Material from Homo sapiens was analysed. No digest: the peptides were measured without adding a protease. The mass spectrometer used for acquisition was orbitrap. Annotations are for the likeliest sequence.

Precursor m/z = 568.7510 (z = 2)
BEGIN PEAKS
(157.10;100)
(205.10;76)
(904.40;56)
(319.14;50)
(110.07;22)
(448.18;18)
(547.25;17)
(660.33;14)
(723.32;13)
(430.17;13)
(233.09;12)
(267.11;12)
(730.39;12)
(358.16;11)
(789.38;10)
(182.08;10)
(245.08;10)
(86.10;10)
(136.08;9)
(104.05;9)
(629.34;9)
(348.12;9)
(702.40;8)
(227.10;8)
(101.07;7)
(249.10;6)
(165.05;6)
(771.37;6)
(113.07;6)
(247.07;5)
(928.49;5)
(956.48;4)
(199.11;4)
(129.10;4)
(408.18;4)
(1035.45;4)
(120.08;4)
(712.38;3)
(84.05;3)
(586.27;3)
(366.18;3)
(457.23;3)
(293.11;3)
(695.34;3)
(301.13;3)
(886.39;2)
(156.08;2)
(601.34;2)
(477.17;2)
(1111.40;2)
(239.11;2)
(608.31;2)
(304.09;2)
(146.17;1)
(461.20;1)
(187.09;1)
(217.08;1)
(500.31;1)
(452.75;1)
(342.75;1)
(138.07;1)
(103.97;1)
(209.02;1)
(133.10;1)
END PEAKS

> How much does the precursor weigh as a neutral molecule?
1135.487 Da, obtained as 2 × (m/z − 1.00728).

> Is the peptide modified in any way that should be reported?
No, none to report.

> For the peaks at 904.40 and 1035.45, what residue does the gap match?
The gap is 131.05, which matches methionine (M), residue mass 131.04.

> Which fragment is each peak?
y1 182.08 | y2 319.14 | y3 448.18 | y4 547.25 | y5 660.33 | y6 789.38 | y7 904.40 | y8 1035.45 | b2 233.09 | b3 348.12 | b4 477.17 | y2-18 301.13 | y3-18 430.17 | y6-18 771.37 | y7-18 886.39 | a2 205.10 | int. DE-28 217.08 | int. EH-28 239.11 | int. DE 245.08 | int. MD 247.07 | int. EH-18 249.10 | int. EH 267.11 | int. DEL 358.16 | int. VEH 366.18 | int. DELV 457.23 | immonium E-18 84.05 | immonium L/I 86.10 | immonium M 104.05 | immonium H 110.07 | immonium Y 136.08

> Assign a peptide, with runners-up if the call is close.
TMDELVEHY
Probability: 99%
Also possible: none in contention

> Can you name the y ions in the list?
y1, y2, y3, y4, y5, y6, y7 and y8.

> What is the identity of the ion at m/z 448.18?
That's y3 at m/z 448.18, in other words the last 3 residues (EHY), charge 1+.